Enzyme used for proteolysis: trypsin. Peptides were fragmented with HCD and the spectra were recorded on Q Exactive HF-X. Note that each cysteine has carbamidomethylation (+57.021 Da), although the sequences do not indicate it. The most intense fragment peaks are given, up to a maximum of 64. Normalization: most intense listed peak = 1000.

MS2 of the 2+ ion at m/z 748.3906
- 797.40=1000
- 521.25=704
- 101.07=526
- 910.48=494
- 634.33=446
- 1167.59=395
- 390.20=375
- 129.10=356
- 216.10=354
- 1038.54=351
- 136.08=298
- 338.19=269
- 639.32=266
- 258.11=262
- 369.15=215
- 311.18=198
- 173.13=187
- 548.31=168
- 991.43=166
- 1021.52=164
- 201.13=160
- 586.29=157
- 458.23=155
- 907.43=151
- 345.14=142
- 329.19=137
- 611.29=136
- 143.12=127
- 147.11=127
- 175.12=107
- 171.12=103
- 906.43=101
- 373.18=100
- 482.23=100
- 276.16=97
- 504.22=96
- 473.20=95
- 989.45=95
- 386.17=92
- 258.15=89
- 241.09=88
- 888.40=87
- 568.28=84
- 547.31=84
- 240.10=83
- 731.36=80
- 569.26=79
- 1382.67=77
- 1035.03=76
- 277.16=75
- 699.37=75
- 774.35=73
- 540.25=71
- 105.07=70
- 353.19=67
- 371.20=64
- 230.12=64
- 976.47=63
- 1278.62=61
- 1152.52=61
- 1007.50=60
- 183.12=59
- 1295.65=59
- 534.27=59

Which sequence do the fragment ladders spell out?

Precursor record: m/z 748.3906 | charge 2+ | neutral mass 1494.767 Da.

The y series is read from the C-terminus and starts from water plus a proton (19.018):
y1 147.11: +128.09 = K
y2 276.16: +129.05 = E
y3 390.20: +114.04 = N
y4 521.25: +131.05 = M
y5 634.33: +113.08 = L/I
y6 797.40: +163.07 = Y
y7 910.48: +113.08 = L/I
y8 1038.54: +128.06 = Q
y9 1167.59: +129.05 = E
y10 1295.65: +128.06 = Q
y11 1382.67: +87.02 = S
How far from the last y ion to MH+? 113.10 = L/I

b series read N-terminus first; origin at a proton (1.007):
b2 201.13: +200.12 = maybe L/I + S, or T + V; order not shown
b3 329.19: +128.06 = Q
b4 458.23: +129.04 = E
b5 586.29: +128.06 = Q
b6 699.37: +113.08 = L/I

Peptide matched to the spectrum: LSQEQIYIMNEK, computed mass 1494.739 Da. The ladders do not distinguish L from I.

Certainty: 0.99
Marked peaks: [(147.11, "y1"), (276.16, "y2"), (390.20, "y3"), (521.25, "y4"), (634.33, "y5"), (797.40, "y6"), (910.48, "y7"), (1038.54, "y8"), (1167.59, "y9"), (1295.65, "y10"), (1382.67, "y11"), (201.13, "b2"), (329.19, "b3"), (458.23, "b4"), (586.29, "b5"), (699.37, "b6"), (129.10, "y1-H2O"), (258.15, "y2-H2O"), (373.18, "y3-NH3"), (504.22, "y4-NH3"), (1021.52, "y8-NH3"), (1278.62, "y10-NH3"), (639.32, "y10-H2O++"), (183.12, "b2-H2O"), (311.18, "b3-H2O"), (568.28, "b5-H2O"), (569.26, "b5-NH3"), (173.13, "a2"), (216.10, "int SQ"), (230.12, "int QE-CO"), (240.10, "int QE-H2O"), (258.11, "int QE"), (277.16, "int IY"), (345.14, "int SQE"), (353.19, "int EQI-H2O"), (371.20, "int EQI"), (386.17, "int QEQ"), (473.20, "int SQEQ"), (534.27, "int EQIY"), (101.07, "immonium Q"), (136.08, "immonium Y")]